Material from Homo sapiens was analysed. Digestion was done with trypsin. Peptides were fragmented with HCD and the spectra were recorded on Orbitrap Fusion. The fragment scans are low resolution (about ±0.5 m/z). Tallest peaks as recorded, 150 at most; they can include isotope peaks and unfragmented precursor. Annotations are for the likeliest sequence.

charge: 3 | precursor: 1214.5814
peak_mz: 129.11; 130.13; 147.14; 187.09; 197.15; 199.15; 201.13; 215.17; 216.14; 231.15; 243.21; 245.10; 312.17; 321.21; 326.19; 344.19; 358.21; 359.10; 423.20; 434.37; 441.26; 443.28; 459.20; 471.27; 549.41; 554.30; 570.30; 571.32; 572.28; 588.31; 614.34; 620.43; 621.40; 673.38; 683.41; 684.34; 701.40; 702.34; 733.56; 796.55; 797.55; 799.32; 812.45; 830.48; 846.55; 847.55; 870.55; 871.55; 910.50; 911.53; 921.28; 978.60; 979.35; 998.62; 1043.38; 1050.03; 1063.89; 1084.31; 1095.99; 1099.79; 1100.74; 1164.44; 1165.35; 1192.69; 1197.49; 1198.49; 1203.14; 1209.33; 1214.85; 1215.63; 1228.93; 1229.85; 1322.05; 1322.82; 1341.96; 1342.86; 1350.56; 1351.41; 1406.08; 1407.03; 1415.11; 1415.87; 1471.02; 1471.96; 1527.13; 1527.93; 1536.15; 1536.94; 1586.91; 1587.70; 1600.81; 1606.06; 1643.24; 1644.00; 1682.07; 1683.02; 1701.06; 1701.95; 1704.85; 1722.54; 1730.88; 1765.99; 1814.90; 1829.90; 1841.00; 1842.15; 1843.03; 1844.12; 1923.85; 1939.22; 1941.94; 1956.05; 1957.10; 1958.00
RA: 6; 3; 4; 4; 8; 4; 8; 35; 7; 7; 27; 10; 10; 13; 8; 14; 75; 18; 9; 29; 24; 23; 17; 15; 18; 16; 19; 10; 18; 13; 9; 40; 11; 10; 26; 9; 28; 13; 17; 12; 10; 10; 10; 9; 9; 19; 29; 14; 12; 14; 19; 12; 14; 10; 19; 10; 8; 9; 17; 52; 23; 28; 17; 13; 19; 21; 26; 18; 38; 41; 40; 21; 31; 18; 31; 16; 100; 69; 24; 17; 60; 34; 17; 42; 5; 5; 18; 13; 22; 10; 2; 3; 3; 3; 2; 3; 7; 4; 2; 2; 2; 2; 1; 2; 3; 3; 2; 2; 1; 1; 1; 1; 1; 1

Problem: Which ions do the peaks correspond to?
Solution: 147.14 = y1 +K, 321.21 = y3 +SS, 434.37 = y4 +L, 549.41 = y5 +D, 620.43 = y6 +A, 733.56 = y7 +I, 870.55 = y8 +H, 998.62 = y9 +Q, 1841.00 = y16, 921.28 = y16 2+, 1956.05 = y17 +D, 978.60 = y17 2+, 1043.38 = y18 2+ +E, 1164.44 = y20 2+ +EL, 1228.93 = y21 2+ +E, 1322.05 = y22 2+ +W, 1350.56 = y23 2+ +G, 1415.11 = y24 2+ +E, 1536.15 = y26 2+ +EL, 1643.24 = y28 2+ +LT, 1095.99 = y28 3+, 243.21 = b2 +IE, 358.21 = b3 +D, 471.27 = b4 +L, 572.28 = b5 +T, 701.40 = b6 +E, 129.11 = y1-H2O, 554.30 = b5-H2O, 683.41 = b6-H2O, 796.55 = b7-H2O, 215.17 = a2, 443.28 = a4, 673.38 = a6, 1099.79 = y19 2+ or y10, 359.10 = b3 isotope, 621.40 = y6 isotope, 684.34 = b6-H2O isotope, 702.34 = b6 isotope, 871.55 = y8 isotope, 1842.15 = y16 isotope

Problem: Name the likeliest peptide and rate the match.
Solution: IEDLTELEGWEELEDNEKEQITQHIADLSSK (prob. 0.99)

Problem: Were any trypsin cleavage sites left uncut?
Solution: 1 found, after K18.

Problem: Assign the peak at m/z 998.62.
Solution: The peak at m/z 998.62 is the ion y9, which here means the last 9 residues (QHIADLSSK), charge 1+.

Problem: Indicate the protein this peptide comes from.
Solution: DNA ligase 3 (LIG3, P49916), residues 157 to 187.

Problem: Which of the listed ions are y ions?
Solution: y1, y3, y4, y5, y6, y7, y8, y9, y16, y17, y18, y20, y21, y22, y23, y24, y26 and y28.